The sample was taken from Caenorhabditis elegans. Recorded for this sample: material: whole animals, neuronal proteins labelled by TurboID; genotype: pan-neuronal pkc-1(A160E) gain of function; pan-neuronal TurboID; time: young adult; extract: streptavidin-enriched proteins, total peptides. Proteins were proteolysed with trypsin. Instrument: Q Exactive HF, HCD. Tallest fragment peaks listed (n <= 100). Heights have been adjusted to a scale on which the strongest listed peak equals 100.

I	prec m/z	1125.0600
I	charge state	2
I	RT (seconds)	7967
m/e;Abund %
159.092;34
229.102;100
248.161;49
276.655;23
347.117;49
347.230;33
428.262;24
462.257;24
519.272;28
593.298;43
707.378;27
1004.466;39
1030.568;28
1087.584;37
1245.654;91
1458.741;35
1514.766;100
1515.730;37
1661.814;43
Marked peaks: y15 1514.766 | y12 1245.654 | internal WC(+57.02) 347.117 | y2 248.161 | y16 1661.814 | y5 593.298 | b8 1004.466 | y10 1087.584 | immonium W 159.092 | y3 347.230 | y9 1030.568 | y4 462.257
Peptide matches:
* KIWC(+57.02)FGPDGTGPNLLMDVTK: near certain
Error: +1.5 ppm; Species: Caenorhabditis elegans